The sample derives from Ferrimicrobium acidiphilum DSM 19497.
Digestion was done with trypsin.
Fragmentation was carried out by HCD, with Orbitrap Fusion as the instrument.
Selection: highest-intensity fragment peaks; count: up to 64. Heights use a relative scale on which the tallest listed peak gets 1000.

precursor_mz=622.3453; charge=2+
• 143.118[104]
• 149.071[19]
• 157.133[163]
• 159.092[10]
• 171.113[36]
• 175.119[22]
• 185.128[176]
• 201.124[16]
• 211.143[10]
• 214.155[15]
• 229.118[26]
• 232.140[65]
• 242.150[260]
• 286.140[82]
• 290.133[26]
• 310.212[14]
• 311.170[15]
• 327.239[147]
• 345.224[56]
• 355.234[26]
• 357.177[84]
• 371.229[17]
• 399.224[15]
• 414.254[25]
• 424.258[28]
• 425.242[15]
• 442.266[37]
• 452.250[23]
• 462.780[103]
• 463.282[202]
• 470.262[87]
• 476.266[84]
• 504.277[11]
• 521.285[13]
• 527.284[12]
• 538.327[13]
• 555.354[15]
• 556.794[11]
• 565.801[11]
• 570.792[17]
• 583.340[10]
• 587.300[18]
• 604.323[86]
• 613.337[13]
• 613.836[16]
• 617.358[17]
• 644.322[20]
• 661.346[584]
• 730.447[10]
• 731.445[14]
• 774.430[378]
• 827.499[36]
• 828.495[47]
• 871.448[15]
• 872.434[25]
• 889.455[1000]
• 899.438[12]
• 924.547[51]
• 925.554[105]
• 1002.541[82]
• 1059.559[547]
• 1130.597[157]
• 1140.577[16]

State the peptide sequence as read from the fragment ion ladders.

Precursor record: m/z 622.3453 | charge 2+ | neutral mass 1242.676 Da.

Starting from water plus a proton (19.018), the y series reads from the C-terminus:
y1 175.119: +156.101 = R
y2 232.140: +57.021 = G
y3 345.224: +113.084 = L/I
y4 476.266: +131.042 = M
y5 604.323: +128.057 = Q
y6 661.346: +57.023 = G
y7 774.430: +113.084 = L/I
y8 889.455: +115.025 = D
y9 1002.541: +113.086 = L/I
y10 1059.559: +57.018 = G
y11 1130.597: +71.038 = A
Remaining mass between the last y ion and MH+: 113.09 = L/I

From the N-terminus, the b series, with one proton (1.007) as its origin:
b2 185.128: +184.121 = a gap (could be A + L/I, in either order)
b3 242.150: +57.022 = G
b4 355.234: +113.084 = L/I
b5 470.262: +115.028 = D
b6 583.340: +113.078 = L/I

Peptide matched to the spectrum: LAGIDLGQMLGR, computed mass 1242.675 Da. The ladders do not distinguish L from I.

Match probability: 99%
Peak identities:
y1: 175.12
y2: 232.14
y3: 345.22
y4: 476.27
y5: 604.32
y6: 661.35
y7: 774.43
y8: 889.46
y9: 1002.54
y10: 1059.56
y11: 1130.60
y11++: 565.80
b2: 185.13
b3: 242.15
b4: 355.23
b5: 470.26
b6: 583.34
y5-NH3: 587.30
y6-NH3: 644.32
y8-H2O: 871.45
y8-NH3: 872.43
y11-H2O++: 556.79
b5-H2O: 452.25
a2: 157.13
a3: 214.16
a4: 327.24
a5: 442.27
a6: 555.35
parent-H2O++: 613.34
parent-NH3++: 613.84
internal GI-CO: 143.12
internal GI: 171.11
internal ID-CO: 201.12
internal ID: 229.12
internal GID: 286.14
internal AGID: 357.18
internal GIDL: 399.22
Probable second peptide in the scan: WMPPLIISER [z=2] - y4 504.28, y5 617.36, y6 730.45, y7 827.50, y8 924.55